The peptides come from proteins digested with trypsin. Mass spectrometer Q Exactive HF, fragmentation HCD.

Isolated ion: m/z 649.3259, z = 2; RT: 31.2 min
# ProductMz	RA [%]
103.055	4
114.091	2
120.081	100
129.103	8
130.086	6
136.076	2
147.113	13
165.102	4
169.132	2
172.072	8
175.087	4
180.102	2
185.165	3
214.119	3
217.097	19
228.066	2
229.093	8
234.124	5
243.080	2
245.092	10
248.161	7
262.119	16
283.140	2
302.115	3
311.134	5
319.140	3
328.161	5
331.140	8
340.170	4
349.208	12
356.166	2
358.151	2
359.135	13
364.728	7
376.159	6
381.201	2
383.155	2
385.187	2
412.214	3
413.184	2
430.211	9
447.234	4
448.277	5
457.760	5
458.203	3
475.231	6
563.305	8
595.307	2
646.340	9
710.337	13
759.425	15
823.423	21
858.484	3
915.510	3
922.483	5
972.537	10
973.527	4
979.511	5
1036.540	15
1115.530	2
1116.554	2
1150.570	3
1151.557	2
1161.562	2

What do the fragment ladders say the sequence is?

The 2+ precursor at m/z 649.3259 corresponds to a neutral mass of 1296.637 Da.

y ions: C-terminus first, starting mass water plus a proton (19.018):
y1 147.113: +128.095 = K
y2 248.161: +101.048 = T
y3 349.208: +101.047 = T
y4 448.277: +99.069 = V
y5 563.305: +115.028 = D
y6 710.337: +147.032 = M(+15.99)
y7 823.423: +113.086 = L/I
y8 922.483: +99.060 = V
y9 979.511: +57.028 = G
y10 1036.540: +57.029 = G
y11 1150.570: +114.030 = N
Gap from the last y ion to MH+: 147.07 = F

b ions read from the N-terminal end; the starting point is a proton (1.007):
b2 262.119: +261.112 = tentatively F + N, order unknown
b3 319.140: +57.021 = G
b4 376.159: +57.019 = G
b5 475.231: +99.072 = V
b? 1151.557: +676.326 = a stretch of undetermined residues
Step from the last b ion to MH+ less water: 128.08 = K

The sequence assigned to this spectrum is FNGGVIM(ox)DVTTK, and its computed mass is 1296.638 Da. Telling L from I takes more than these masses.

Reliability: 0.99
Ion assignments:
147.113 y_1
248.161 y_2
349.208 y_3
448.277 y_4
563.305 y_5
710.337 y_6
823.423 y_7
412.214 y_7²⁺
922.483 y_8
979.511 y_9
1036.540 y_10
1150.570 y_11
262.119 b_2
319.140 b_3
376.159 b_4
475.231 b_5
1151.557 b_11
129.103 y_1-H2O
130.086 y_1-NH3
646.340 y_6-CH4SO
759.425 y_7-CH4SO
915.510 y_9-CH4SO
972.537 y_10-CH4SO
245.092 b_2-NH3
302.115 b_3-NH3
358.151 b_4-H2O
359.135 b_4-NH3
458.203 b_5-NH3
234.124 a_2
447.234 a_5
172.072 int(NG)
214.119 int(GGV)
229.093 int(NGG)
328.161 int(NGGV)
120.081 immonium F